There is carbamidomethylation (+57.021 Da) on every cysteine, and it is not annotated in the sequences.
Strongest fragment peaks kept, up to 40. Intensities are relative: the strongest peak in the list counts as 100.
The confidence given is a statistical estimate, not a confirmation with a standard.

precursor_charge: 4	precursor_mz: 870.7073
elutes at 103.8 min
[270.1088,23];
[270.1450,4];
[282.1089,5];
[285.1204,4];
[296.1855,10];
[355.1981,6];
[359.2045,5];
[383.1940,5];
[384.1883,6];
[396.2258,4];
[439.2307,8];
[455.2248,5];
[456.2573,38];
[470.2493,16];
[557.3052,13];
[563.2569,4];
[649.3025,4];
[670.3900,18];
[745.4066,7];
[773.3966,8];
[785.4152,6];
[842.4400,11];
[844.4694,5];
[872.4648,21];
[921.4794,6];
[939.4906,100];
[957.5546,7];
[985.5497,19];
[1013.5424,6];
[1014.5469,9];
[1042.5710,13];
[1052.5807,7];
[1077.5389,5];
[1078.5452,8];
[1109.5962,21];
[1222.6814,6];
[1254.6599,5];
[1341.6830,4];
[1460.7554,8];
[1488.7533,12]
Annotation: nothing assigned
Likeliest peptide: no peptide assigned

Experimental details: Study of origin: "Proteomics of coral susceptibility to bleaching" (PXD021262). Recorded for this sample: organism: Montipora capitata; material: coral tissue and skeletal matrix. Digestion was done with trypsin. Measured on Q Exactive (HCD).